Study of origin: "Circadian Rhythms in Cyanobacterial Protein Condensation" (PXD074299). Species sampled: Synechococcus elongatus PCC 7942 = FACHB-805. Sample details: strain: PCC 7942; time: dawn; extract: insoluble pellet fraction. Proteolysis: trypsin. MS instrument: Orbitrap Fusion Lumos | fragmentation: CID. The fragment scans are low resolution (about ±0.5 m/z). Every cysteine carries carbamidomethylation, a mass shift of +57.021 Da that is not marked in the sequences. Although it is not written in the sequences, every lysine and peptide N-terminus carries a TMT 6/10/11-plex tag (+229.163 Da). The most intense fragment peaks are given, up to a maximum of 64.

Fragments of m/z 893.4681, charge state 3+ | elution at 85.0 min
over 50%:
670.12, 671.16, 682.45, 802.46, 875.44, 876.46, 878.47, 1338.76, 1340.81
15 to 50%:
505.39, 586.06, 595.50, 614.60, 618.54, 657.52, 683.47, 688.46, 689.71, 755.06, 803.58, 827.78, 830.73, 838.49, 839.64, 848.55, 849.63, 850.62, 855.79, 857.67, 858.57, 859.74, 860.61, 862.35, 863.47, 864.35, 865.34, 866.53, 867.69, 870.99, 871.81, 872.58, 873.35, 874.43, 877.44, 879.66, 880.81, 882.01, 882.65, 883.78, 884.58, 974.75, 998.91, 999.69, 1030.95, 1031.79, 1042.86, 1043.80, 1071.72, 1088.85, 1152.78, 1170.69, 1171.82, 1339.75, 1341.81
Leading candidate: FDPVNPDGVGLPAQFGGVSYGTVR
Assignment confidence: highly likely, 90%
Modifications: only the fixed ones
Monoisotopic mass: 2677.3703 Da
Precursor mass error: +4.5 ppm
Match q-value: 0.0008
Peptide ends: one end was not made by the enzyme
Fragment matches:
595.50 y5
682.45 y6
838.49 y8
1338.76 y13
670.12 y13++
688.46 b4
802.46 b5
1071.72 b8
1340.81 b11
1042.86 b19++
1152.78 b21++
883.78 b15-H2O++
586.06 y11++ or b9++
755.06 y15++ or b13++
1170.69 y11 or b9
683.47 y6 iso1
803.58 b5 iso1
1339.75 y13 iso1
1341.81 b11 iso1